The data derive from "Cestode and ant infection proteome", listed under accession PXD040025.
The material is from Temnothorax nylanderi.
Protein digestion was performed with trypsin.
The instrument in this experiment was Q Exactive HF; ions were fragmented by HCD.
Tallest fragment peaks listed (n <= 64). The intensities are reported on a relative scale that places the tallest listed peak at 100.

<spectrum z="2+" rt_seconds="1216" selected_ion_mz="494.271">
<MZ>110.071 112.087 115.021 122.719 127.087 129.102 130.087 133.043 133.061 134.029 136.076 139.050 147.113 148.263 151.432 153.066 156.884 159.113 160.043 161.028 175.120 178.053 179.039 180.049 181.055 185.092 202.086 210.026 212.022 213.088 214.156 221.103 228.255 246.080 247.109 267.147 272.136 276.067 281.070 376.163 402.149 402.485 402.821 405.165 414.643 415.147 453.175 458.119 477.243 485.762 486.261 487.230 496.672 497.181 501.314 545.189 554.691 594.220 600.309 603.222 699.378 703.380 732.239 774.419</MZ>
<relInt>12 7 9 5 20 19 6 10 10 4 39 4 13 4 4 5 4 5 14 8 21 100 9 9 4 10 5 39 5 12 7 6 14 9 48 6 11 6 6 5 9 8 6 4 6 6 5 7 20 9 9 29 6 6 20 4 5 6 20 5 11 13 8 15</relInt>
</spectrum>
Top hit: (cam)-RASDLVNR
Posterior probability: 80%
Neutral mass: 986.527 Da
Ion assignments:
m/z 112.087: imm(R-NH3)
m/z 175.120: y1
m/z 272.136: y2-NH3
m/z 485.762: precursor-NH3++
m/z 486.261: precursor-NH3++ isotope
m/z 487.230: b4
m/z 501.314: y4
m/z 600.309: b5
m/z 699.378: b6
m/z 703.380: y6
m/z 774.419: y7